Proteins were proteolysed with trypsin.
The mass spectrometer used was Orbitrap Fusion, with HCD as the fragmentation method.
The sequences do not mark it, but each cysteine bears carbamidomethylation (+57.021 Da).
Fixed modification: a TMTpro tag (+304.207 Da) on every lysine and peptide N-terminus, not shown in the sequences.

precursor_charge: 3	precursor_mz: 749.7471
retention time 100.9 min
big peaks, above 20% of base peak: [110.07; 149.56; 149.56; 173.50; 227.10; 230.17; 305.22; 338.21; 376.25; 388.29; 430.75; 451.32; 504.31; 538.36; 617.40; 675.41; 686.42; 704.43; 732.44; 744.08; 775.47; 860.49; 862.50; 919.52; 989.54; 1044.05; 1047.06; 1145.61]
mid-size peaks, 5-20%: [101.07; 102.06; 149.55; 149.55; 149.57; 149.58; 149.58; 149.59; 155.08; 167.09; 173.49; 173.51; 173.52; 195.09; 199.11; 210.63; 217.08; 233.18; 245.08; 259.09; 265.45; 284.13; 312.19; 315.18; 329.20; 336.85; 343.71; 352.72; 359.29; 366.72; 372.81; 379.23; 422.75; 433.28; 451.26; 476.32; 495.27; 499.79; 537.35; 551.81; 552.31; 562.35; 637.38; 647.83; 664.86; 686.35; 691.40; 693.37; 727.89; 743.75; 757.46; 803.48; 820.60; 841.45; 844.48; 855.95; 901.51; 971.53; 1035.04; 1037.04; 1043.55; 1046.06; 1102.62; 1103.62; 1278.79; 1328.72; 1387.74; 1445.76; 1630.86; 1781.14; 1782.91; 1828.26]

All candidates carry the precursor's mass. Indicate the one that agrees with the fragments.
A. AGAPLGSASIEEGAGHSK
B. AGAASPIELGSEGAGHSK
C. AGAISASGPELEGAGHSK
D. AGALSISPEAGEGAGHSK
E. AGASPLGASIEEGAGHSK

Candidate C.

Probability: 0.99
Matched peaks:
* 538.36 = y2
* 919.52 = b8
* 504.31 = b3
* 617.40 = b4
* 704.43 = b5
* 860.49 = y6
* 451.32 = y1
* 862.50 = b7
* 775.47 = b6
* 732.44 = y4
* 675.41 = y3
* 110.07 = Imm-H
* 989.54 = y7
* 305.22 = tag ion
* 744.08 = precursor-NH3+++
* 376.25 = b1
* 227.10 = internal PE
* 1145.61 = b10
* 338.21 = y3++
* 430.75 = y6++
* 686.42 = b5-H2O
* 757.46 = b6-H2O
* 329.20 = y3-H2O++
* 433.28 = b2
* 901.51 = b8-H2O
* 366.72 = y4++
* 743.75 = precursor-H2O+++
* 102.06 = Imm-E
* 693.37 = y11++
* 664.86 = y10++
* 284.13 = internal GPE
* 971.53 = y7-H2O
* 844.48 = b7-H2O
* 495.27 = y7++
* 155.08 = internal GP
* 167.09 = internal GH-CO
* 1328.72 = y10
* 199.11 = internal PE-CO
* 1387.74 = b12
* 803.48 = y5
* 1103.62 = y8 iso1
* 476.32 = a3
* 195.09 = internal GH
* 727.89 = y12-H2O++
* 1102.62 = y8
* 1630.86 = y14
* 552.31 = y8++ iso1
* 551.81 = y8++